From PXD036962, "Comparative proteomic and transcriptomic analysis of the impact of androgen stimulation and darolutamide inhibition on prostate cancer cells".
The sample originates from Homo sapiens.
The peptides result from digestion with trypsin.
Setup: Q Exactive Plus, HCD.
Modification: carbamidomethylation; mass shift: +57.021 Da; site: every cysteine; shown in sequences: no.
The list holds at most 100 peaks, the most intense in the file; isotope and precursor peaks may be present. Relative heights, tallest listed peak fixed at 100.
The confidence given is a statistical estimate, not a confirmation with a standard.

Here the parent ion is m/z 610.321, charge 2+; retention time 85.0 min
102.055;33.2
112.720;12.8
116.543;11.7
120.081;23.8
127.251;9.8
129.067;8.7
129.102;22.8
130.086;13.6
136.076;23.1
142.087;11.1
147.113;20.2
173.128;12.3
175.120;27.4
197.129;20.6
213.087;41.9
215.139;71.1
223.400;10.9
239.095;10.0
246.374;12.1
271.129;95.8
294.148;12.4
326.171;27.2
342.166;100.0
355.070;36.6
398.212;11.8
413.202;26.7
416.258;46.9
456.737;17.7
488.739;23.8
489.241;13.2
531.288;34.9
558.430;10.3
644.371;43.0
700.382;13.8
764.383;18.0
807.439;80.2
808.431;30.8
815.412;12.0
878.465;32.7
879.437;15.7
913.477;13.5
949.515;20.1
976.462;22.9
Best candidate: (fo)-LEAAYLDLQR
Conf.: 90%
Modifications: formylation on the N-terminus
Formula: C54H86N14O18
Matched intensity: 50%
Observed mass: 1218.627 Da
Stretches of unproven order: L8-Q9
Matched peaks: {"342.166": "b3", "271.129": "b2", "807.439": "y6", "416.258": "y3", "644.371": "y5", "531.288": "y4", "102.055": "imm(E)", "878.465": "y7", "175.120": "y1", "413.202": "b4", "136.076": "imm(Y)", "949.515": "y8", "142.087": "b1"}